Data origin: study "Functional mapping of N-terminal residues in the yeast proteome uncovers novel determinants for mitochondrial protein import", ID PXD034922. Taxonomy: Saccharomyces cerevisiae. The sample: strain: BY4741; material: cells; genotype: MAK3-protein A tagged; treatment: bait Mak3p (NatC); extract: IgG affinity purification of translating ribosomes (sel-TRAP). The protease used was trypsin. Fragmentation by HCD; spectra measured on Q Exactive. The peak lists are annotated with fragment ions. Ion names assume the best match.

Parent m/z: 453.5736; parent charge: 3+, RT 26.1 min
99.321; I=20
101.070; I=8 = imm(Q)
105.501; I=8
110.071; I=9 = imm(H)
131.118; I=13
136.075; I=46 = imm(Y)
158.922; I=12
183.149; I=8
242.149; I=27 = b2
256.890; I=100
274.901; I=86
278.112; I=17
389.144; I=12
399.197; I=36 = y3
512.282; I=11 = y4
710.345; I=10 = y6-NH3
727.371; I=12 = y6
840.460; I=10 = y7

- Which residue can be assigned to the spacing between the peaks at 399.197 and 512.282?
  The difference is 113.085, which corresponds to leucine or isoleucine (L/I), residue mass 113.084.

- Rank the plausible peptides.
  IQYNLNTLHDK
Posterior probability: 99%